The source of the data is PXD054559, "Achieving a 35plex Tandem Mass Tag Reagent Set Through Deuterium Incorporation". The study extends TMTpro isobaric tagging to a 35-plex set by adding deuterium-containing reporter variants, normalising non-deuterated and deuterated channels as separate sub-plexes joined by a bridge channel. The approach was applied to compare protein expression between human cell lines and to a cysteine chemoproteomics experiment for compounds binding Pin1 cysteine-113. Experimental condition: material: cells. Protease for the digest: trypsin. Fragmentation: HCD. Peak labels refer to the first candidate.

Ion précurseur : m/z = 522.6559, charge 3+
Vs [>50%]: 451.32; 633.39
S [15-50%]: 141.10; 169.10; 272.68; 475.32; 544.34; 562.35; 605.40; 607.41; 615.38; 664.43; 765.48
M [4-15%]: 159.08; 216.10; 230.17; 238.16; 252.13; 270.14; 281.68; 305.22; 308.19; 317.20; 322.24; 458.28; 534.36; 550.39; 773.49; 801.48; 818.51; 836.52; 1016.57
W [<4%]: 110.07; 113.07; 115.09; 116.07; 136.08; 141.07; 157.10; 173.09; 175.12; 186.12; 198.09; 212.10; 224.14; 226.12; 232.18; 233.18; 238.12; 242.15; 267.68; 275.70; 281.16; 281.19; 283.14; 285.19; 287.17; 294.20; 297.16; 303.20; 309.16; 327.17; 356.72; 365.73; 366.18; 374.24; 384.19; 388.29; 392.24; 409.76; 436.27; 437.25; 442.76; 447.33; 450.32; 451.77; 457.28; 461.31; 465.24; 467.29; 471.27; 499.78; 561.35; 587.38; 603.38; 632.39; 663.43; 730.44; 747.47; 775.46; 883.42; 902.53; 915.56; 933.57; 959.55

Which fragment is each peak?
451.32 y1 +K[+304.2071]; 550.39 y2 +V; 275.70 y2^2; 607.41 y3 +G; 664.43 y4 +G; 765.48 y5 +T; 836.52 y6 +A; 933.57 y7 +P; 467.29 y7^2; 475.32 b1 +[+304.2071]-K[+42.0106]; 238.16 b1^2; 562.35 b2 +S; 281.68 b2^2; 633.39 b3 +A; 317.20 b3^2; 730.44 b4 +P; 365.73 b4^2; 801.48 b5 +A; 902.53 b6 +T; 451.77 b6^2; 959.55 b7 +G; 1016.57 b8 +G; 747.47 y5-H2O; 374.24 y5-H2O^2; 818.51 y6-H2O; 409.76 y6-H2O^2; 915.56 y7-H2O; 458.28 y7-H2O^2; 544.34 b2-H2O; 272.68 b2-H2O^2; 615.38 b3-H2O; 308.19 b3-H2O^2; 356.72 b4-H2O^2; 392.24 b5-H2O^2; 442.76 b6-H2O^2; 471.27 b7-H2O^2; 499.78 b8-H2O^2; 447.33 a1; 534.36 a2; 605.40 a3; 773.49 a5; 141.07 int SA-H2O; 141.10 int AP-CO; 157.10 int GV; 159.08 int SA; 169.10 int AP; 173.09 int AT; 198.09 int TGG-H2O; 216.10 int TGG; 252.13 int PAT-H2O; 270.14 int PAT; 327.17 int SAPA; 384.19 int PATGG; 305.22 tag ion

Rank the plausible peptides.
[+304.2071]-K[+42.0106]SAPATGGVK[+304.2071] [very likely, 90%]